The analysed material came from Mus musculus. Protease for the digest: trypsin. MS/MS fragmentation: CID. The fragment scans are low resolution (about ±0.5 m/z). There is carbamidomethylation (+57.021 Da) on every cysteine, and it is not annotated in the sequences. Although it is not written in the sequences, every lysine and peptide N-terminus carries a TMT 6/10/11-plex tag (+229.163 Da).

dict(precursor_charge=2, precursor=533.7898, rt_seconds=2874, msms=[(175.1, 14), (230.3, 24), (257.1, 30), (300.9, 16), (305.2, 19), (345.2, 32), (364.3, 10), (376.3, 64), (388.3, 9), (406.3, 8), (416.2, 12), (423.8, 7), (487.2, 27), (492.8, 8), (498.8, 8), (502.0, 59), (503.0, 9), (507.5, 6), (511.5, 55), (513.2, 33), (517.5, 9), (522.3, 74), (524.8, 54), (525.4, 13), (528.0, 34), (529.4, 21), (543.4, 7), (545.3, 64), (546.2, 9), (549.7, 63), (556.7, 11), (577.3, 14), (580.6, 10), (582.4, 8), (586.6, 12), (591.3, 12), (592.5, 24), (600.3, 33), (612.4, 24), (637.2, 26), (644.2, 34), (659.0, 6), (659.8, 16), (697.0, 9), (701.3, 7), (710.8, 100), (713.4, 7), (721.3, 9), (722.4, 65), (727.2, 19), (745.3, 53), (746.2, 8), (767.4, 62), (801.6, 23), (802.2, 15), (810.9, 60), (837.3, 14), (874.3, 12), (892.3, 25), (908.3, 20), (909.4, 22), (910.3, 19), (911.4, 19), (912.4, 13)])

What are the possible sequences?
DAEVTFR
How sure: high
Other contenders: none found

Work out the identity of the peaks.
522.3 y4, 722.4 y6, 545.3 b3, 524.8 parent-H2O^2+, 745.3 b5, 644.2 b4, 345.2 b1, 892.3 b6, 305.2 y2-NH3, 175.1 y1, 416.2 b2, 388.3 a2, 546.2 b3 13C, 406.3 y3-NH3, 746.2 b5 13C